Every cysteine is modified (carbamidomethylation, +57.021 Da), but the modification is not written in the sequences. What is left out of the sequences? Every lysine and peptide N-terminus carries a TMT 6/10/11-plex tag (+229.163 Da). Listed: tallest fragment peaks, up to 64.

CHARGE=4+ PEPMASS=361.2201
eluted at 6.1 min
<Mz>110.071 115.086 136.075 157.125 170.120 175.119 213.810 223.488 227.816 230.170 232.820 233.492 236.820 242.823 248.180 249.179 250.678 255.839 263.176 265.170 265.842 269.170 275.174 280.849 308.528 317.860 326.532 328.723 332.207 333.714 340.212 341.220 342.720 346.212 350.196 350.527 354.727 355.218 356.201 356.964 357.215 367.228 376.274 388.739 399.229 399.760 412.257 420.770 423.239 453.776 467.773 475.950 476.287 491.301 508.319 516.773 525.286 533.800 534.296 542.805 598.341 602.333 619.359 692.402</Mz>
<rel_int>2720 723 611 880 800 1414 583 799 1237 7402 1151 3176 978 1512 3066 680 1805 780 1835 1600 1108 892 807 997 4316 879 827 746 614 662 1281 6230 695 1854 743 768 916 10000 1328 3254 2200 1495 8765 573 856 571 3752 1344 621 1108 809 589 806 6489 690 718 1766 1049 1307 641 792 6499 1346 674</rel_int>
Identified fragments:
mz,ion
213.810,b_3+++
230.170,cleaved tag
242.823,b_4+++
263.176,b_2-NH3++
275.174,b_5+++
317.860,b_6+++
350.196,y_4-NH3++
354.727,b_4-H2O++
355.218,b_4-NH3++
356.201,b_7+++
356.964,parent-NH3++++
357.215,parent-NH3++++ isotope
376.274,y_1
412.257,b_5++
467.773,b_6-NH3++
476.287,b_6++
491.301,y_2
525.286,b_7-NH3++
533.800,b_7++
602.333,y_3-NH3
619.359,y_3
Assignment: RRPSPQDK (prob. 90%)
Molecular formula: C56[13C]8H110N18[15N]2O17 | Bonds covered: 5 of 7 | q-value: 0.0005 | Protein match: chitin synthase (CTHT_0030060, G0S3N8) | Residues: 1062-1069 | Protein's organism: Chaetomium thermophilum | Observed mass: 1440.851 Da

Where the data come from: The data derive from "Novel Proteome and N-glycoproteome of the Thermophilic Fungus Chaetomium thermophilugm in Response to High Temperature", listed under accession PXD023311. The sample was obtained from Thermochaetoides thermophila. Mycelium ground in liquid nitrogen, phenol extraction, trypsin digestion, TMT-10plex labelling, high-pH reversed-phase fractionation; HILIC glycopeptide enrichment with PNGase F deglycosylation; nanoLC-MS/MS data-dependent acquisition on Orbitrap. Conditions of this sample: strain: CGMCC 3.17990; material: mycelium; medium: CCM medium; time: 3 days growth; temperature: 30, 50 and 55 °C mixed in one TMT set; fraction: 18. The digest was prepared with trypsin. Instrument used: Q Exactive Plus. Fragmentation used: HCD.